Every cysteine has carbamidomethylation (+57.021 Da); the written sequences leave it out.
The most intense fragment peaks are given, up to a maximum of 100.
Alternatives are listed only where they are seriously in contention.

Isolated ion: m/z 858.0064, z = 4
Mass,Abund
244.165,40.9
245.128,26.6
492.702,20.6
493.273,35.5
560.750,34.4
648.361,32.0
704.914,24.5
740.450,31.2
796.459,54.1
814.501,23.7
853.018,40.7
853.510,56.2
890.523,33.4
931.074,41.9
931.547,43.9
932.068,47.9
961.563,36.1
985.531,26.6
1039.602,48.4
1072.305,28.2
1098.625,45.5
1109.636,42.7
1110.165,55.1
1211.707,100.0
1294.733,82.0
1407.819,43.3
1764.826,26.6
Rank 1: LTVSEWLRLLPFLGVLALLGYLAVRPFFPK
Reliability: 0.90
Modified residues: none; Chemical formula: C171H266N38O36; Error: -5.4 ppm; Explained intensity: 62%; Backbone bonds with an ion: 12 of 29; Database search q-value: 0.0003; Protein match: CDGSH iron-sulfur domain-containing protein 2 (Cisd2, A0A3L7IDG1); Protein positions: 33-62; Taxon: Cricetulus griseus
Ion assignments: y2 = 244.165, PF internal = 245.128, b8^2 = 493.273, y14^2 = 796.459, y15^2 = 853.018, parent-H2O^4 = 853.510, y7 = 890.523, y17^2 = 931.074, y8 = 961.563, b8 = 985.531, y28^3 = 1072.305, b9 = 1098.625, b10 = 1211.707, y11 = 1294.733, y12 = 1407.819

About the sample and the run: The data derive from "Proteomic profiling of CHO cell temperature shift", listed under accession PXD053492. The sample was prepared from Cricetulus griseus. The peptides come from proteins digested with trypsin. Acquisition details: instrument Orbitrap Eclipse, fragmentation HCD.